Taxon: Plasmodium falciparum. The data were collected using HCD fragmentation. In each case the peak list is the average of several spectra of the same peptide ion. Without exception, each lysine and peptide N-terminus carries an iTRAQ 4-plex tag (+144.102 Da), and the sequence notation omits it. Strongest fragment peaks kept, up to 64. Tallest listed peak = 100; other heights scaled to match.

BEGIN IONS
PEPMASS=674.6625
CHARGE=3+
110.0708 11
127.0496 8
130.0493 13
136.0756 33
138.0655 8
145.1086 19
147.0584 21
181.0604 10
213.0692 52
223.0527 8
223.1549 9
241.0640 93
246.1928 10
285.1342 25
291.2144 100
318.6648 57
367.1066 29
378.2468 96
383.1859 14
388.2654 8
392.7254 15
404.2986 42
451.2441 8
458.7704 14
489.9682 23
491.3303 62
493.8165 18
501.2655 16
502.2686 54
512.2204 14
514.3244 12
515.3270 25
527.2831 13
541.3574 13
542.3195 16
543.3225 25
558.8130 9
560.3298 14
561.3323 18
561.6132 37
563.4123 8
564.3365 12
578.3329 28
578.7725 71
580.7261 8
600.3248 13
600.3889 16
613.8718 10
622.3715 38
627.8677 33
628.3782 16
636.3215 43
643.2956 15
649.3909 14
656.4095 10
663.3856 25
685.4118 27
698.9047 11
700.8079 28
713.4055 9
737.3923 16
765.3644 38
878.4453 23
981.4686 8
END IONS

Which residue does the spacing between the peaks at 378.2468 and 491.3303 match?
The residue mass of leucine or isoleucine (L/I) is 113.0841, which matches the gap of 113.0835.

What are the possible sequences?
RGYDEIYDEDMLSK (confident, 99%)

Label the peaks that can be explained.
136.0756 (immonium Y); 145.1086 (cleaved tag); 291.2144 (y1); 318.6648 (b4(2+)); 378.2468 (y2); 383.1859 (b5(2+)); 491.3303 (y3); 578.7725 (b8(2+)); 622.3715 (y4); 636.3215 (b4); 643.2956 (b9(2+)); 700.8079 (b10(2+)); 737.3923 (y5); 765.3644 (b5); 878.4453 (b6); 981.4686 (y7)

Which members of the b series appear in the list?
b4, b5, b6, b8, b9 and b10.

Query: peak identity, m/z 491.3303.
The ion y3 accounts for m/z 491.3303: the last 3 residues (LSK), charge 1+.

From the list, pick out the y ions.
y1, y2, y3, y4, y5 and y7.